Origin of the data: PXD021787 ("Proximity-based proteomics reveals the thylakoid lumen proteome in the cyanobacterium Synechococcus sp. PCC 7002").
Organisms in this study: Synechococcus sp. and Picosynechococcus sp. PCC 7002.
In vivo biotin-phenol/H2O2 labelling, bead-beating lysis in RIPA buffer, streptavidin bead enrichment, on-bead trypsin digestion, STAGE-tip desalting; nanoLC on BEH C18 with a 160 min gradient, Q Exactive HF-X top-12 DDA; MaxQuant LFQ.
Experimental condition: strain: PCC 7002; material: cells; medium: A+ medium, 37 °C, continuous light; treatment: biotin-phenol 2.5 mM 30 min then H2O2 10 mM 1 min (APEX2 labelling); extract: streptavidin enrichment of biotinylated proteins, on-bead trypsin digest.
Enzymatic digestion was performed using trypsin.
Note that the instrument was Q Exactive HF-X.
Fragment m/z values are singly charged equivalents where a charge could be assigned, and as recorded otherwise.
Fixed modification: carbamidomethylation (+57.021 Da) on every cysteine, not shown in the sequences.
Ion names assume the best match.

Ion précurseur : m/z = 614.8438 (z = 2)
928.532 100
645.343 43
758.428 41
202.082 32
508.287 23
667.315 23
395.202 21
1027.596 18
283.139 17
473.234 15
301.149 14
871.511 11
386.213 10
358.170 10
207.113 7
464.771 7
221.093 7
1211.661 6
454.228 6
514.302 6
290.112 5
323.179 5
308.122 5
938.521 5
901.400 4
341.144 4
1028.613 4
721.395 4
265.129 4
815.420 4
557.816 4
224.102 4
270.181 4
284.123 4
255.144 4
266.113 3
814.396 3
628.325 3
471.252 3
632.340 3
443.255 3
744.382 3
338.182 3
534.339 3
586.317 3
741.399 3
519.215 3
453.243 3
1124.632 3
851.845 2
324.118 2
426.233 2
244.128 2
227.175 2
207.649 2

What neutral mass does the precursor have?
1227.673 Da [(m/z − 1.00728) × 2].

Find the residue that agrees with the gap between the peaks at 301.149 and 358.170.
The gap is 57.021, which matches glycine (G), residue mass 57.021.

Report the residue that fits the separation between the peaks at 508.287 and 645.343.
Subtraction gives 137.056, which matches the residue mass of histidine (H) (137.059).

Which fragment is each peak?
y2 (338.182) | y3 (395.202) | y4 (508.287) | y5 (645.343) | y5++ (323.179) | y6 (758.428) | y7 (871.511) | y8 (928.532) | y8++ (464.771) | y9 (1027.596) | y9++ (514.302) | y10++ (557.816) | b2 (202.082) | b3 (301.149) | b4 (358.170) | b5 (471.252) | b7 (721.395) | y5-NH3 (628.325) | y6-NH3 (741.399) | b3-H2O (283.139) | b3-NH3 (284.123) | b4-NH3 (341.144) | b5-H2O (453.243) | b5-NH3 (454.228) | internal GY (221.093) | internal LL (227.175) | internal SVG (244.128) | internal VGL (270.181)

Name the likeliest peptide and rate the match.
{"NSVGLLHIGYR": "99%"}